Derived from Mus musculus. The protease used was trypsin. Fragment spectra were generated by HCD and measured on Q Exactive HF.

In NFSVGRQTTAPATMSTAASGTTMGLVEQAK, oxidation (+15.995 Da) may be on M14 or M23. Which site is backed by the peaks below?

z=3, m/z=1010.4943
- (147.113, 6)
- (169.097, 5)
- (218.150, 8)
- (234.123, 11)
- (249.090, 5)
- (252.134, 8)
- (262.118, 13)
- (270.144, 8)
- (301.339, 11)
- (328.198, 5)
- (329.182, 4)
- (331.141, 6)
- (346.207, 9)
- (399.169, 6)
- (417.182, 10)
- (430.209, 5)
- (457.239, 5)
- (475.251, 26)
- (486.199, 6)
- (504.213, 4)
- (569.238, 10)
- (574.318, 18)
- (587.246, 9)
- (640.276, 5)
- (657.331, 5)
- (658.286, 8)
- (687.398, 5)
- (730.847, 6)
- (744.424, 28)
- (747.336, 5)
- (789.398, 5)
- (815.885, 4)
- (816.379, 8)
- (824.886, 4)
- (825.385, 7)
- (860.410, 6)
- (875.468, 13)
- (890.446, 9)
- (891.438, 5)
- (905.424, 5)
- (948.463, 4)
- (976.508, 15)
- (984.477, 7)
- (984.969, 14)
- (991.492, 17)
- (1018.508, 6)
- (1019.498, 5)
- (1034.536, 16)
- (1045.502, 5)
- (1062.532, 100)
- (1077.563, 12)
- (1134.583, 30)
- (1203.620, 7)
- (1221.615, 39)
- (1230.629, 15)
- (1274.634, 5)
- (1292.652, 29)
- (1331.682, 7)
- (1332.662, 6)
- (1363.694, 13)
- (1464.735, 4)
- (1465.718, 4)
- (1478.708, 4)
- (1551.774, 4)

NFSVGRQTTAPATM[Oxidation]STAASGTTMGLVEQAK, modified at M14. The ions y11 at 1134.583, y12 at 1221.615 and y13 at 1292.652 fit M14 and not M23.

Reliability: almost certain, 99%
Ion assignments: y1 +K (147.113) | y2 +A (218.150) | y3 +Q (346.207) | y4 +E (475.251) | y5 +V (574.318) | y6 +L (687.398) | y7 +G (744.424) | y8 +M (875.468) | y9 +T (976.508) | y10 +T (1077.563) | y11 +G (1134.583) | y12 +S (1221.615) | y13 +A (1292.652) | y14 +A (1363.694) | y15 +T (1464.735) | y16 +S (1551.774) | y20^2+ (984.477) | b2 +NF (262.118) | b7 (789.398) | b8 +T (890.446) | b9 +T (991.492) | b10 +A (1062.532) | b12 +PA (1230.629) | b13 +T (1331.682) | b14 +M[Oxidation] (1478.708) | b19^2+ (948.463) | y3-H2O (328.198) | y3-NH3 (329.182) | y4-H2O (457.239) | y12-H2O (1203.620) | y13-H2O (1274.634) | y27-NH3^2+ (1332.662) | b3-H2O (331.141) | b4-H2O (430.209) | b10-NH3 (1045.502) | b13-H2O^2+ (657.331) | b14-H2O^2+ (730.847) | b16-H2O^2+ (824.886) | b16-NH3^2+ (825.385) | b17-H2O^2+ (860.410) | a2 (234.123) | a10 (1034.536) | int AP (169.097) | int TM[Oxidation] (249.090) | int TAP-H2O (252.134) | int TAP (270.144) | int PATM[Oxidation] (417.182) | int PATM[Oxidation]S (504.213)